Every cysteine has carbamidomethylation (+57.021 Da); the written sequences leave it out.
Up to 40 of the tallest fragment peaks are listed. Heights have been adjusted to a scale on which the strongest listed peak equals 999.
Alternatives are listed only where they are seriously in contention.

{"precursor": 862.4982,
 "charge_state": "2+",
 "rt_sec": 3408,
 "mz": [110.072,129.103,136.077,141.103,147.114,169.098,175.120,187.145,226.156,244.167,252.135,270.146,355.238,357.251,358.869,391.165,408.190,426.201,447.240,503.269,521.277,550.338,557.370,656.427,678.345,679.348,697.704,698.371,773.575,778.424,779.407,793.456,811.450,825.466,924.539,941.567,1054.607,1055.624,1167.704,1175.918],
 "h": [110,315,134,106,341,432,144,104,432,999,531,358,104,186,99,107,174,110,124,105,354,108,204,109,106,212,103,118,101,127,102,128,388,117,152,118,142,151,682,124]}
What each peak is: 147.11: y1; 244.17: y2; 357.25: y3; 557.37: y5; 656.43: y6; 1054.61: y9; 1167.70: y10; 129.10: y1-18; 226.16: y2-18; 426.20: b5-18; 252.14: internal PAT-18; 270.15: internal PAT; 110.07: immonium H
Ranked matches:
1. SSPATIINFHVTVLPK - 90%
Modified residues: none
Chemical formula: C80H130N20O22
Precursor mass error: +8.7 ppm
Bond coverage: 7 of 15
Protein's organism: Homo sapiens
Neutral mass: 1722.982 Da
Residues whose order the peaks leave open: S1-I6, N8-H10, T12-V13

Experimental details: Sample from Homo sapiens. The method of fragmentation was HCD.